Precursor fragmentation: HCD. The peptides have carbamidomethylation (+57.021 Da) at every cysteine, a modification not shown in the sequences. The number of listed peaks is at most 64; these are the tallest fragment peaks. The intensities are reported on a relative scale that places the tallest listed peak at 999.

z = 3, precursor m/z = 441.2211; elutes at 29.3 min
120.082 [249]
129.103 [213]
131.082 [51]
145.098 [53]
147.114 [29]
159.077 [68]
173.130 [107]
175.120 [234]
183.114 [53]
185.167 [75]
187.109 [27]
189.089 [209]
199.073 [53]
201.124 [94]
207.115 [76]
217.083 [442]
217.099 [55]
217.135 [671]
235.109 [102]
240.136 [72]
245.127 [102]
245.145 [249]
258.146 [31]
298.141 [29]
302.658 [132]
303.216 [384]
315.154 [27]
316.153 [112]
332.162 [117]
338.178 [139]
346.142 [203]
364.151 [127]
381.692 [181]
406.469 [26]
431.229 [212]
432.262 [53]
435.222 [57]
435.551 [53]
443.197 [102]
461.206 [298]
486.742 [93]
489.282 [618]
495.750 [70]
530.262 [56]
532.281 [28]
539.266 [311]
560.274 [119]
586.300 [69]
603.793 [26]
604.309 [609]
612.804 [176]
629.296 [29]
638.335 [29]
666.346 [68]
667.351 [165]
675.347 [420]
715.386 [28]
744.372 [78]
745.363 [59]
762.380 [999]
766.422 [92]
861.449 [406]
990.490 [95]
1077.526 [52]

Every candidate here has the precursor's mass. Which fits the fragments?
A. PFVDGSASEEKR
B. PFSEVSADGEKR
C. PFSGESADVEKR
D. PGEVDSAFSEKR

Candidate B.

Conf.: 0.99
Fragment annotation:
120.082  F immonium
131.082  int SA-CO
159.077  int SA
175.120  y1
187.109  int VS
189.089  int SE-CO
199.073  int SE-H2O
207.115  int FS-CO
217.083  int SE
217.099  int FS-H2O
217.135  a2
235.109  int FS
240.136  int EK-H2O
245.127  b2
245.145  y4++
258.146  int EK
298.141  int SEV-H2O
302.658  y5++
303.216  y2
316.153  int SEV
332.162  b3
338.178  y6++
346.142  int FSE-H2O
364.151  int FSE
381.692  y7++
431.229  y8++
432.262  y3
435.222  prec-H2O+++
443.197  b4-H2O
461.206  b4
486.742  y9-H2O++
489.282  y4
495.750  y9++
530.262  y10-H2O++
532.281  a5
539.266  y10++
560.274  b5
586.300  y5-H2O
603.793  y11-H2O++
604.309  y5
612.804  y11++
629.296  b6-H2O
675.347  y6
744.372  y7-H2O
762.380  y7
861.449  y8
990.490  y9
1077.526  y10